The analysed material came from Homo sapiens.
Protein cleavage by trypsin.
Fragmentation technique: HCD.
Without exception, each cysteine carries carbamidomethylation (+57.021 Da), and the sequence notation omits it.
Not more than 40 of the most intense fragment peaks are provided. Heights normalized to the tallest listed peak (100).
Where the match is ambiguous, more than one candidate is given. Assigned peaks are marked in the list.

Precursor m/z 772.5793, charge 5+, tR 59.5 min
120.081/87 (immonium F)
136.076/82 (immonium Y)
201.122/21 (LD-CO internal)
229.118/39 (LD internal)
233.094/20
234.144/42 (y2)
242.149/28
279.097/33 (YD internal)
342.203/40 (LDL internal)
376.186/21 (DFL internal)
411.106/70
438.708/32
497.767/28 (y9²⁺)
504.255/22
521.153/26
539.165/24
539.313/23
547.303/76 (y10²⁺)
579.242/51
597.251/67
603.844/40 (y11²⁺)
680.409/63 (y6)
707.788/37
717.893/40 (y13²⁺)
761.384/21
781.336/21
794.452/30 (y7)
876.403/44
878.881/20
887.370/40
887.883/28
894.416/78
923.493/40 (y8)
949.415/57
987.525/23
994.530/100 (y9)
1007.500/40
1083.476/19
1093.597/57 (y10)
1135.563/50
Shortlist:
#1 STDTFNYATYHTLEEIYDFLDLLVAENPHLVSK, 0.90
Modified residues: none
Elemental formula: C177H260N40O57
Monoisotopic mass: 3857.8676 Da
Precursor error: -1.9 ppm
Explained intensity: 50%
Cleavages seen: 8 of 32